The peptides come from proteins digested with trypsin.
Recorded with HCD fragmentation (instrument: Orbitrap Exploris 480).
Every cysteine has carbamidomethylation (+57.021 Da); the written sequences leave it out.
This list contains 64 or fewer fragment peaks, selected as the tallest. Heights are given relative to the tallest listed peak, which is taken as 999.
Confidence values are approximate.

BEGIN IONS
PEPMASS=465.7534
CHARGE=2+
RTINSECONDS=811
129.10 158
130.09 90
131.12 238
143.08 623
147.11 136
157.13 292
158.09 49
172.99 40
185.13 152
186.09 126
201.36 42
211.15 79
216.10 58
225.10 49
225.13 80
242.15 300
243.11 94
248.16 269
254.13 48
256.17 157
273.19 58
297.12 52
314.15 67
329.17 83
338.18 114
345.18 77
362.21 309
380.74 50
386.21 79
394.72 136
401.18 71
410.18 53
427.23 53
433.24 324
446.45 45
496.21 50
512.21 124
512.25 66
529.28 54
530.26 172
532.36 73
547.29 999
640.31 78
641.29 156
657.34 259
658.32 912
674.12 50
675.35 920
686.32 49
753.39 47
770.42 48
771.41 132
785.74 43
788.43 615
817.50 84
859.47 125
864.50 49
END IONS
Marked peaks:
y1 +K: 147.11
y2 +T: 248.16
y3 +N: 362.21
y4 +A: 433.24
y5 +N: 547.29
y6 +Q: 675.35
y6²⁺: 338.18
y7 +L: 788.43
y7²⁺: 394.72
y8 +A: 859.47
b2 +AA: 143.08
b3 +L: 256.17
y1-H2O: 129.10
y1-NH3: 130.09
y3-NH3: 345.18
y5-H2O: 529.28
y5-NH3: 530.26
y6-H2O: 657.34
y6-NH3: 658.32
y6-H2O²⁺: 329.17
y7-H2O: 770.42
y7-NH3: 771.41
y7-NH3²⁺: 386.21
int. AL-CO: 157.13
int. NA-CO: 158.09
int. AL: 185.13
int. NA: 186.09
int. NT: 216.10
int. LQ: 242.15
int. QN: 243.11
int. QNA: 314.15
int. NANT: 401.18
int. ALQN: 427.23
Match: AALQNANTK, 0.99
Formula: C38H67N13O14 | Monoisotopic mass: 929.4930 Da | Error: -0.9 ppm | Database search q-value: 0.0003 | Observed mass: 929.492 Da | Order not shown by the fragments: none